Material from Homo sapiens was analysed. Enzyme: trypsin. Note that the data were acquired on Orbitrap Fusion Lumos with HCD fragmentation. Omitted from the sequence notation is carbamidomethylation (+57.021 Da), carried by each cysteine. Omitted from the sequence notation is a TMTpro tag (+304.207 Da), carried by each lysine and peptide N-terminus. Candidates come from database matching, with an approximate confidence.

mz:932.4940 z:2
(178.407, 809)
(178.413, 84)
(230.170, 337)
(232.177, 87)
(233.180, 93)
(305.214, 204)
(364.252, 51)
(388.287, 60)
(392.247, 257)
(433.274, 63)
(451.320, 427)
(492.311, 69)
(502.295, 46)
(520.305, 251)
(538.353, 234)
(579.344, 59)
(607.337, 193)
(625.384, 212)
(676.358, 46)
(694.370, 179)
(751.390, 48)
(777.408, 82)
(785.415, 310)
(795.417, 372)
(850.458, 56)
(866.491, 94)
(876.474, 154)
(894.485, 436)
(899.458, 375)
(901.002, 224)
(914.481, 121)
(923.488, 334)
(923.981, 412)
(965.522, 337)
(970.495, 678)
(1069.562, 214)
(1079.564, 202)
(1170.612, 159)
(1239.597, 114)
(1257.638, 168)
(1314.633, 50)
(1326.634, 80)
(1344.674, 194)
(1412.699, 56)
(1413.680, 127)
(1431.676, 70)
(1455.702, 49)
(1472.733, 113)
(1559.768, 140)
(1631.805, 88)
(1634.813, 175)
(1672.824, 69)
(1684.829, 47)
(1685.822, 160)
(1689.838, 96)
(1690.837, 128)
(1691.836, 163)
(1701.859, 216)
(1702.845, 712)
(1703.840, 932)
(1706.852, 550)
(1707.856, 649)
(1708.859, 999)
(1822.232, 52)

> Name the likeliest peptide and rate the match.
* SQSSTVANCSSK - 0.99

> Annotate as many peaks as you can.
m/z 305.214: whole tag
m/z 364.252: a1
m/z 392.247: b1
m/z 451.320: y1
m/z 492.311: a2
m/z 502.295: b2-H2O
m/z 520.305: b2
m/z 538.353: y2
m/z 579.344: a3
m/z 607.337: b3
m/z 625.384: y3
m/z 676.358: b4-H2O
m/z 694.370: b4
m/z 777.408: b5-H2O
m/z 785.415: y4
m/z 795.417: b5
m/z 866.491: a6
m/z 876.474: b6-H2O
m/z 894.485: b6
m/z 899.458: y5
m/z 923.488: precursor-H2O++
m/z 923.981: precursor-NH3++
m/z 965.522: b7
m/z 970.495: y6
m/z 1069.562: y7
m/z 1079.564: b8
m/z 1170.612: y8
m/z 1239.597: b9
m/z 1257.638: y9
m/z 1326.634: b10
m/z 1344.674: y10
m/z 1455.702: y11-NH3
m/z 1472.733: y11

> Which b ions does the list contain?
b1, b2, b3, b4, b5, b6, b7, b8, b9 and b10.

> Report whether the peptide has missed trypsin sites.
None were missed.

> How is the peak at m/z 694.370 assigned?
The peak at m/z 694.370 is assigned to b4, which represents the first 4 residues (SQSS), charge 1+.